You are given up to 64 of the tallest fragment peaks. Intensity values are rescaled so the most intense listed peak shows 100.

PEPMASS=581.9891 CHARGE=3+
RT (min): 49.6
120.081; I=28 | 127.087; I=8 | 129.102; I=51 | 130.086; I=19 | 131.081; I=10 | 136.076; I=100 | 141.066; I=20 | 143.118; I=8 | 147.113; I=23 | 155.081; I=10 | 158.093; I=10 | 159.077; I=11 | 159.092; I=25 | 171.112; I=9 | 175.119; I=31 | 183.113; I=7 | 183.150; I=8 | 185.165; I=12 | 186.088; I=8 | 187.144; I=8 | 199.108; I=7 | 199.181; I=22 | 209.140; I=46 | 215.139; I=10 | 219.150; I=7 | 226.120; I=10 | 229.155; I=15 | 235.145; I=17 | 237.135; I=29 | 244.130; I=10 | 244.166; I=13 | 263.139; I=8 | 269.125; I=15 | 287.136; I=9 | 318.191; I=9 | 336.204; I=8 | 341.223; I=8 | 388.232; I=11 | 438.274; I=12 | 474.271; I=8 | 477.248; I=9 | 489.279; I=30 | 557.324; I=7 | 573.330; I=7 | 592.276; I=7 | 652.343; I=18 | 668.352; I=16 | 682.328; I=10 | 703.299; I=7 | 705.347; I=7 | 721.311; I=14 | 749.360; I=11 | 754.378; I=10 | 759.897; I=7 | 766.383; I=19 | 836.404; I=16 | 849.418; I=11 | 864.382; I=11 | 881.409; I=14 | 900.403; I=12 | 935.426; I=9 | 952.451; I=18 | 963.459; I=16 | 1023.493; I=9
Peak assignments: y1 +K = 147.113; y2 +P = 244.166; y3 +P = 341.223; y3++ = 171.112; y4 +P = 438.274; y1-H2O = 129.102; y1-NH3 = 130.086; a2 = 199.181; imm. Y = 136.076
What it could be: {"ILTTYEETLKNPPPK": "90%"}
PTMs: none
Explained intensity: 26%
Bond coverage: 4 of 14
From protein: Peptide alpha-N-acetyltransferase (SEUCBS140593_007364, A0ABP0CDV5)
Residues: 167-181
Measured neutral mass: 1742.945 Da

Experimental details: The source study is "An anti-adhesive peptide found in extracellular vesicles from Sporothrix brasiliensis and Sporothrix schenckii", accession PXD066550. This sample is of Sporothrix sp. origin. Proteolysis: trypsin. MS instrument: Orbitrap Exploris 480 | fragmentation: HCD.